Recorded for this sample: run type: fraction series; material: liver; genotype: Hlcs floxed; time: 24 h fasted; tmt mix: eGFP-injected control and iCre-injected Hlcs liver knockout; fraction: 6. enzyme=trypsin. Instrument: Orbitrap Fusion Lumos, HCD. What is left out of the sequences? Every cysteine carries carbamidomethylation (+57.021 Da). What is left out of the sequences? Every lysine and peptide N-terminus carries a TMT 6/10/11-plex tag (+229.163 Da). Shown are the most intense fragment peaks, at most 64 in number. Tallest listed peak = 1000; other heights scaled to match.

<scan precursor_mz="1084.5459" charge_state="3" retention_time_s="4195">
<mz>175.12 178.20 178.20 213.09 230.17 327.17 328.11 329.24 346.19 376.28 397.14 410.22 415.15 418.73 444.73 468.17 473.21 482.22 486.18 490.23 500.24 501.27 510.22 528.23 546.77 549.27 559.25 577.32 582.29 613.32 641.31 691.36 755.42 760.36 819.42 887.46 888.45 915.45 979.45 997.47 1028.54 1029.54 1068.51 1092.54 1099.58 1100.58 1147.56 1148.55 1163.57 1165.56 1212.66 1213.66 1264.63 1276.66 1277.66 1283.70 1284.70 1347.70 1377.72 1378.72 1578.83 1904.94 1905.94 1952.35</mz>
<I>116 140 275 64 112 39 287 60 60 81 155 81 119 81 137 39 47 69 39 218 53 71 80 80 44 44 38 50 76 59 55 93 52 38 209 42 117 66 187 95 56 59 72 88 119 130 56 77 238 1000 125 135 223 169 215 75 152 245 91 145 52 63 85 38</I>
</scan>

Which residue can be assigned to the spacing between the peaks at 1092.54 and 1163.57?
The peaks are 71.03 apart, matching alanine (A) with residue mass 71.04.

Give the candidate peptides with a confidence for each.
1) VTM(ox)GGQCIALAPDDSLLVPAGTSYVWER	99%

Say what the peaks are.
175.12 is y1 | 213.09 is int(PD) | 230.17 is tag ion | 327.17 is int(PAGT) | 328.11 is int(PDD) | 329.24 is b1 | 415.15 is int(PDDS) | 473.21 is y3-NH3 | 528.23 is int(PDDSL) | 577.32 is b3 | 641.31 is int(PDDSLL) | 691.36 is b5 | 755.42 is b6-CH4SO | 819.42 is b6 | 915.45 is b7-CH4SO | 979.45 is b7 | 997.47 is y8 | 1028.54 is b8-CH4SO | 1029.54 is b8-CH4SO isotope | 1068.51 is y9 | 1092.54 is b8 | 1099.58 is b9-CH4SO | 1100.58 is b9-CH4SO isotope | 1147.56 is y10-H2O | 1148.55 is y10-NH3 | 1163.57 is b9 | 1165.56 is y10 | 1212.66 is b10-CH4SO | 1213.66 is b10-CH4SO isotope | 1264.63 is y11 | 1276.66 is b10 | 1277.66 is b10 isotope | 1283.70 is b11-CH4SO | 1347.70 is b11 | 1377.72 is y12 | 1378.72 is y12 isotope | 1904.94 is y17 | 1905.94 is y17 isotope

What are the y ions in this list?
y1, y8, y9, y10, y11, y12 and y17.